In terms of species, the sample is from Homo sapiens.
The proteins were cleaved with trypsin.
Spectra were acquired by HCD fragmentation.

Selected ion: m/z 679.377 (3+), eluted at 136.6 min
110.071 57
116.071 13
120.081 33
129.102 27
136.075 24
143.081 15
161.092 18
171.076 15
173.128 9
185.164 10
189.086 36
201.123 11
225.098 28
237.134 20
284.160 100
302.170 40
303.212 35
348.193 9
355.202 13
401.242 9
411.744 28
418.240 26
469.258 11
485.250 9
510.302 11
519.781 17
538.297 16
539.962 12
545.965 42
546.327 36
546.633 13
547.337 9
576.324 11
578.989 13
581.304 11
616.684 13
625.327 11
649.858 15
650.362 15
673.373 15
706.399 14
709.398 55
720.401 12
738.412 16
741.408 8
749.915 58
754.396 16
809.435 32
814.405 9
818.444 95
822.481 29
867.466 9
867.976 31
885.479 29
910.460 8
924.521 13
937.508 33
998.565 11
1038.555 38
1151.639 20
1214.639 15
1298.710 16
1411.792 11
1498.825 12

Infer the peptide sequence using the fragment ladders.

For precursor m/z 679.377 and charge 3+: neutral mass 2035.109 Da.

From the C-terminus, the y series, with water plus one proton (19.018) as its origin:
y2 303.212: +284.194 = possibly K + R (order not shown)
y3 418.240: +115.028 = D
y5 709.398: +291.158 = possibly K + Y (order not shown)
y6 822.481: +113.083 = L/I
y7 937.508: +115.027 = D
y8 1038.555: +101.047 = T
y9 1151.639: +113.084 = L/I
y10 1298.710: +147.071 = F
y11 1411.792: +113.082 = L/I
y12 1498.825: +87.033 = S
Subtract the last y ion from the whole peptide (MH+): 537.29 = an unassigned stretch

b ladder, read from the N-terminal end, beginning with a proton (1.007):
b2 189.086: +188.079 = possibly G + M, or S + T (order not shown)
b3 302.170: +113.084 = L/I
b4 401.242: +99.072 = V
b5 538.297: +137.055 = H
b6 625.327: +87.030 = S
b7 738.412: +113.085 = L/I
b8 885.479: +147.067 = F
b9 998.565: +113.086 = L/I
b11 1214.639: +216.074 = possibly D + T, or E + S (order not shown)

Result: <gap 188.079>LVHSLFLTDL<gap 291.158>D<gap 284.194>, incomplete where a mass is shown. Read L as L or I.

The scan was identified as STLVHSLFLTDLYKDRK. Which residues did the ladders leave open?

Gap 188.079 -> ST (188.080)
Gap 291.158 -> YK (291.158)
Gap 284.194 -> RK (284.196)
The peptide's calculated mass is 2035.110 Da.

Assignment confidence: very strong, 99%
Labelled peaks: 110.071 imm. H; 120.081 imm. F; 129.102 y1-H2O; 136.075 imm. Y; 161.092 a2; 171.076 b2-H2O; 173.128 int SL-CO; 189.086 b2; 201.123 int SL; 225.098 int HS; 237.134 int VH; 284.160 b3-H2O; 302.170 b3; 303.212 y2; 348.193 int SLF; 355.202 y5^2; 401.242 b4; 411.744 y6^2; 418.240 y3; 469.258 y7^2; 485.250 int HSLF; 510.302 a5; 519.781 y8^2; 538.297 b5; 576.324 y9^2; 578.989 y14^3; 616.684 y15^3; 625.327 b6; 649.858 y10^2; 650.362 y16^3; 673.373 parent-H2O^3; 706.399 y11^2; 709.398 y5; 720.401 b7-H2O; 738.412 b7; 741.408 y12-NH3^2; 749.915 y12^2; 809.435 y13-H2O^2; 818.444 y13^2; 822.481 y6; 867.976 y14^2; 885.479 b8; 924.521 y15^2; 937.508 y7; 998.565 b9; 1038.555 y8; 1151.639 y9; 1214.639 b11; 1298.710 y10; 1411.792 y11; 1498.825 y12